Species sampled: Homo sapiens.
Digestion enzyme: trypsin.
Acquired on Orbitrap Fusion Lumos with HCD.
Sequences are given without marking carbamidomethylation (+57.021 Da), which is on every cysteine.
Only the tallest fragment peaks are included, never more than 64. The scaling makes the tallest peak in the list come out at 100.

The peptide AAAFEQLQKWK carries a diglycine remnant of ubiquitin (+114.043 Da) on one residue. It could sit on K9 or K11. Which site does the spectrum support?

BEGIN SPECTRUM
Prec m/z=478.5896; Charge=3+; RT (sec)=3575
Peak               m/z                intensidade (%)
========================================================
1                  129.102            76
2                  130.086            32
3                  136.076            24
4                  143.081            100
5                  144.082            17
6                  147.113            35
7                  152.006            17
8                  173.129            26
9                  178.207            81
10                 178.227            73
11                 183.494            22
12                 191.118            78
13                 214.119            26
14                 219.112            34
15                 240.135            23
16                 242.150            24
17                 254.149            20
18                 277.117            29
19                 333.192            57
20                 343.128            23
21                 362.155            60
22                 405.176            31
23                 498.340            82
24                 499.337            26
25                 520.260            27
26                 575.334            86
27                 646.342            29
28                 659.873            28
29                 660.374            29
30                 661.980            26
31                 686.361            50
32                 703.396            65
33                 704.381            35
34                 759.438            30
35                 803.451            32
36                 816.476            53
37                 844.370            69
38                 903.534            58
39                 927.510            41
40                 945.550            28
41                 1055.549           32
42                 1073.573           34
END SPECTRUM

The site turns out to be K9: AAAFEQLQK[+114.0429]WK. y1 at 147.113 and y2 at 333.192 can be explained by K9 but not by K11.

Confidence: 99%
Peak labels: y1 +K 147.11; y2 +W 333.19; y3 +K[+114.0429] 575.33; y4 +Q 703.40; y5 +L 816.48; y7 +EQ 1073.57; y9^2+ +AF 646.34; b2 +AA 143.08; b3 +A 214.12; y1-H2O 129.10; y1-NH3 130.09; y4-NH3 686.36; y6-NH3 927.51; y7-H2O 1055.55; int. FEQ 405.18